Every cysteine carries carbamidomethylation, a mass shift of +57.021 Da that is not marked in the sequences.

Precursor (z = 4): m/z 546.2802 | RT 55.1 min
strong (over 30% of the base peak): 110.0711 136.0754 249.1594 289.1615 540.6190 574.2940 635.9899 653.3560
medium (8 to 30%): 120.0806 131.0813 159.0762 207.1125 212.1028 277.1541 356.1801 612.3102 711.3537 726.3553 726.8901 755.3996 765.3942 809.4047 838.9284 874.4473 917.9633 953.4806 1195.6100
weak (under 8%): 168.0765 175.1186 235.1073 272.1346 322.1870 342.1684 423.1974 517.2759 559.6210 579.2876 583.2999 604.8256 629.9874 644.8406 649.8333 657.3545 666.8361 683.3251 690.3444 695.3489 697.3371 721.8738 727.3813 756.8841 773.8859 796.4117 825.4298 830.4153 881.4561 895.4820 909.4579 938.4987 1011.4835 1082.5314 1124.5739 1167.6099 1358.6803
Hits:
1) LYASAFSERYLGLHGLDNR (99%)
Mods: none
Calculated monoisotopic mass: 2181.0967 Da
Explained intensity: 74%
Cleavages seen: 15 of 18
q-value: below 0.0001
Neutral mass: 2181.092 Da
Fragment assignments: imm H (110.07); imm F (120.08); int. AS-CO (131.08); imm Y (136.08); int. AS (159.08); y1 (175.12); int. YA-CO (207.11); int. YA (235.11); a2 (249.16); y2-NH3 (272.13); b2 (277.15); y2 (289.16); y6++ (356.18); int. HGLD (423.20); y4 (517.28); y14+++ (559.62); y5 (574.29); y15+++ (583.30); y16+++ (612.31); y17+++ (635.99); y11++ (657.35); y18+++ (690.34); y6 (711.35); y12++ (721.87); b13-H2O++ (727.38); y13-NH3++ (756.88); y13++ (765.39); y14-NH3++ (830.42); y14++ (838.93); y15++ (874.45); y8 (881.46); y16-NH3++ (909.46); y16++ (917.96); y17++ (953.48); b12 (1358.68)

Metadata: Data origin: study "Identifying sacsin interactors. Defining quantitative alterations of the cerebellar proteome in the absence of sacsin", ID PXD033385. Species listed for the study: Homo sapiens and Mus musculus. Sample details: strain: C57BL/6; material: cerebellum; genotype: Sacs knockout; extract: whole tissue lysate (8 M urea); method: Orbitrap Exploris 480. Digested with trypsin. Fragmentation was carried out by HCD.